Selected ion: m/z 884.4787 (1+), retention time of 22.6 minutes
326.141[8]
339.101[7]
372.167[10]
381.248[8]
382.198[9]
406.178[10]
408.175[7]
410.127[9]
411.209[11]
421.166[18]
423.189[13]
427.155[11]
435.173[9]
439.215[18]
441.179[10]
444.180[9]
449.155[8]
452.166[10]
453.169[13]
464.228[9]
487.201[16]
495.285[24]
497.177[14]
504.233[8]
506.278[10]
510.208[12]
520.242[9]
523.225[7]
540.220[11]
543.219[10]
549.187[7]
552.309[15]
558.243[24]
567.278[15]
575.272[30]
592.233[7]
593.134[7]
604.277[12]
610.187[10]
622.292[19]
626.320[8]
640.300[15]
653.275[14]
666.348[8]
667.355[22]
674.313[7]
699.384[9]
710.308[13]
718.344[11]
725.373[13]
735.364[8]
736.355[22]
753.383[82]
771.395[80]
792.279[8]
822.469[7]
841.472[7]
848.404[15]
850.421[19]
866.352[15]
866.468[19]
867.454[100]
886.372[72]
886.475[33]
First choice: LPVANGNSL
Conf.: 99%
Formula: C38H65N11O13
Calculated monoisotopic mass: 883.4763 Da
Error: -5.5 ppm
Backbone bonds with an ion: 7 of 8
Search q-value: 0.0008
Protein match: Myocyte-specific enhancer factor 2D (MEF2D, Q14814)
Location: 235-243
Species: Homo sapiens
Observed mass: 883.471 Da
Stretches of unproven order: P2-V3
Ions assigned:
326.141[8] ?
339.101[7] ?
372.167[10] ?
381.248[8] b4
382.198[9] ?
406.178[10] ?
408.175[7] ?
410.127[9] ?
411.209[11] ?
421.166[18] ?
423.189[13] ?
427.155[11] ?
435.173[9] ?
439.215[18] ?
441.179[10] ?
444.180[9] ?
449.155[8] ?
452.166[10] ?
453.169[13] ?
464.228[9] ?
487.201[16] y5-NH3
495.285[24] b5
497.177[14] ?
504.233[8] y5
506.278[10] ?
510.208[12] ?
520.242[9] ?
523.225[7] ?
540.220[11] ?
543.219[10] ?
549.187[7] ?
552.309[15] b6
558.243[24] y6-NH3
567.278[15] ?
575.272[30] y6
592.233[7] ?
593.134[7] ?
604.277[12] ?
610.187[10] ?
622.292[19] ?
626.320[8] ?
640.300[15] ?
653.275[14] ?
666.348[8] b7
667.355[22] ?
674.313[7] ?
699.384[9] ?
710.308[13] ?
718.344[11] ?
725.373[13] ?
735.364[8] b8-H2O
736.355[22] b8-NH3
753.383[82] b8
771.395[80] y8
792.279[8] ?
822.469[7] ?
841.472[7] ?
848.404[15] ?
850.421[19] ?
866.352[15] ?
866.468[19] precursor-H2O
867.454[100] precursor-NH3
886.372[72] ?
886.475[33] ?

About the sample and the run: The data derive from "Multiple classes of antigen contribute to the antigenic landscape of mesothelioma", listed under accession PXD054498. The biological material was derived from Homo sapiens. Recorded for this sample: material: pleural effusion cells; clinical group: epithelioid malignant pleural mesothelioma; extract: HLA class I peptides (W6/32 immunoprecipitation). No digest: the peptides were measured without adding a protease. What were the spectra measured on? Bruker Daltonics timsTOF series.